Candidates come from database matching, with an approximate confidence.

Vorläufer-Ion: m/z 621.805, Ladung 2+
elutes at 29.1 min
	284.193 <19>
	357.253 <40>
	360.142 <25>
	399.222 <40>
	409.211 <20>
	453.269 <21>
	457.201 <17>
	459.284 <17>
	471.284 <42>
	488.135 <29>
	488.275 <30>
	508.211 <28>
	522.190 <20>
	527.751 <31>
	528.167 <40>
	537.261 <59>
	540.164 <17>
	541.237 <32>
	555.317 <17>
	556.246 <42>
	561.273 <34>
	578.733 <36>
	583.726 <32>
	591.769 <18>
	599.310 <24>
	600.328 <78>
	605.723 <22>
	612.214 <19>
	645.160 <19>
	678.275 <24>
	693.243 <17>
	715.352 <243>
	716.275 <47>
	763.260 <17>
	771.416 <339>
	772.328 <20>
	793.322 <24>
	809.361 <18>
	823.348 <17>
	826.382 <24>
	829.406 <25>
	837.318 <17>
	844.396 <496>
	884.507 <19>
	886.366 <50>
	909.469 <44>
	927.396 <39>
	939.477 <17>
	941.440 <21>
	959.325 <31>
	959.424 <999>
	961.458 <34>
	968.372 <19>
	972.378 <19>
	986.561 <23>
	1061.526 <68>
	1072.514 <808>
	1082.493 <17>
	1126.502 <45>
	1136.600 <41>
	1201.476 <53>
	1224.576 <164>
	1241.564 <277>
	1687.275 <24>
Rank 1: GILDEDENPLK - 0.99
PTMs: none
Formula: C53H87N13O21
Explained intensity: 58%
From protein: RPEL repeat protein (PDIGIT_LOCUS8817, A0A9W4UJB1)
Protein positions: 274-284
Taxon: Periconia digitata
Measured neutral mass: 1241.595 Da
What each peak is:
- b3, 284.19
- y3, 357.25
- b4, 399.22
- y4, 471.28
- y9-H2O^2, 527.75
- y5, 600.33
- y6, 715.35
- b7, 772.33
- y7-H2O, 826.38
- y7, 844.40
- b8, 886.37
- y8, 959.42
- y9, 1072.51

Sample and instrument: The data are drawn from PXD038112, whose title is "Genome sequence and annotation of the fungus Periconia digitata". Derived from Periconia digitata. Conditions of this sample: strain: Y3 (CNCM I-4278); material: mycelium. Digestion protease: trypsin. Recorded on timsTOF Pro.